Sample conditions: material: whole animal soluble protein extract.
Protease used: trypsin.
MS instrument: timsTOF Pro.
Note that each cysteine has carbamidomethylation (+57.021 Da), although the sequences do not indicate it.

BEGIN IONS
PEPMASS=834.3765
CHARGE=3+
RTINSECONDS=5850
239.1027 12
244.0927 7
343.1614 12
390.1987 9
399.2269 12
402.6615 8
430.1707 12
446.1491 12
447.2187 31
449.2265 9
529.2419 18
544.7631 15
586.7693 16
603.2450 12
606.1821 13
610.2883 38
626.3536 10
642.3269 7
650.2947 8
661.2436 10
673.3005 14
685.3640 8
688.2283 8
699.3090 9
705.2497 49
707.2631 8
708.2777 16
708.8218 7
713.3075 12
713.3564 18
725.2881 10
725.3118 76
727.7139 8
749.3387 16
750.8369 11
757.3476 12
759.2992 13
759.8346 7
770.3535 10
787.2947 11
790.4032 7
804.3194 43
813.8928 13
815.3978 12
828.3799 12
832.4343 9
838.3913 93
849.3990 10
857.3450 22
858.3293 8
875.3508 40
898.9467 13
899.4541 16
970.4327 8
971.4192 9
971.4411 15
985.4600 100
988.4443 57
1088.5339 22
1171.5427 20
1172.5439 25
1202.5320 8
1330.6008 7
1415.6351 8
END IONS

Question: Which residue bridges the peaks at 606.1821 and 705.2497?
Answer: Between the peaks lies a gap of 99.0676, matching valine (V), for which the residue mass is 99.0684.

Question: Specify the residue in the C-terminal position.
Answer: Lysine (K).

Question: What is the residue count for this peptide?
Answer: 21 amino acid residues.

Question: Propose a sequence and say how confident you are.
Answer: SNDECVVALVDQWFLDYGNEK
Estimated confidence: 0.99

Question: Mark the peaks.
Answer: 244.09 (int DQ), 343.16 (int VDQ), 390.20 (y3), 430.17 (int DQW), 446.15 (b4), 447.22 (y4), 529.24 (int VDQW), 606.18 (b5), 610.29 (y5), 650.29 (y10(2+)), 688.23 (b6-NH3), 699.31 (y11-NH3(2+)), 705.25 (b6), 708.28 (y6-NH3), 725.31 (y6), 757.35 (y12(2+)), 787.29 (b7-NH3), 804.32 (b7), 813.89 (y13(2+)), 828.38 (precursor-H2O(3+)), 838.39 (y7), 849.40 (y14(2+)), 857.35 (b8-H2O), 858.33 (b8-NH3), 875.35 (b8), 898.95 (y15(2+)), 899.45 (y15(2+) M+1), 970.43 (b9-H2O), 971.42 (b9-NH3), 985.46 (y8), 988.44 (b9), 1171.54 (y9), 1172.54 (y9 M+1), 1202.53 (b11), 1330.60 (b12)

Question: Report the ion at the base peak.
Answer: mz=985.4600; ion=y8; description=the last 8 residues (FLDYGNEK), charge 1+